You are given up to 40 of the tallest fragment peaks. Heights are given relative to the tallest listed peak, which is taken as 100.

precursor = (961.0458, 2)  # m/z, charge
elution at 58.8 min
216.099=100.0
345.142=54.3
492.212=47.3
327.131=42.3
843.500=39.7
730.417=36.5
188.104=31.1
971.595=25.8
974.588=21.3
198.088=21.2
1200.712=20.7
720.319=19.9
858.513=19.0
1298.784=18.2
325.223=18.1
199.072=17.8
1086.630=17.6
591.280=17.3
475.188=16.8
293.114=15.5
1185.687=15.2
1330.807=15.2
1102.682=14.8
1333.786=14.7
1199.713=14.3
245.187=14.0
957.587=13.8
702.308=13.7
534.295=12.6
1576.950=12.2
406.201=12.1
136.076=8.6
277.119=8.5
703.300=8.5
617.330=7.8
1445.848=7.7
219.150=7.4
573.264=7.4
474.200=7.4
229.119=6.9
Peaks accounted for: y(2) +LL (245.187) | y(8) (974.588) | y(9) +K (1102.682) | y(11) +EV (1330.807) | y(13) +FV (1576.950) | b(2) +NT (216.099) | b(3) +E (345.142) | b(4) +F (492.212) | b(5) +V (591.280) | b(6) +E (720.319) | b(2)-H2O (198.088) | b(2)-NH3 (199.072) | b(3)-H2O (327.131) | b(4)-H2O (474.200) | b(4)-NH3 (475.188) | b(5)-H2O (573.264) | b(6)-H2O (702.308) | b(6)-NH3 (703.300) | a(2) (188.104) | internal VE (229.119) | internal EF (277.119) | internal YE (293.114) | internal VKP (325.223) | internal YEL (406.201) | internal KYEL (534.295) | internal PVKYE (617.330) | internal PVKYEL (730.417) | imm Y (136.076)
Putative peptide: NTEFVEVKPVKYELLL 0.99
Modified residues: none
Monoisotopic mass: 1920.0608 Da
Error: +8.4 ppm
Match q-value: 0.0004
Protein match: Large ribosomal subunit protein eL21 (rpl21, Q54X53)
Observed mass: 1920.077 Da
Order not shown by the fragments: N1-T2, P9-L14

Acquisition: Sample: Dictyostelium discoideum. Protein cleavage by trypsin. Mass spectrometer: Q Exactive. Fragmentation method: HCD.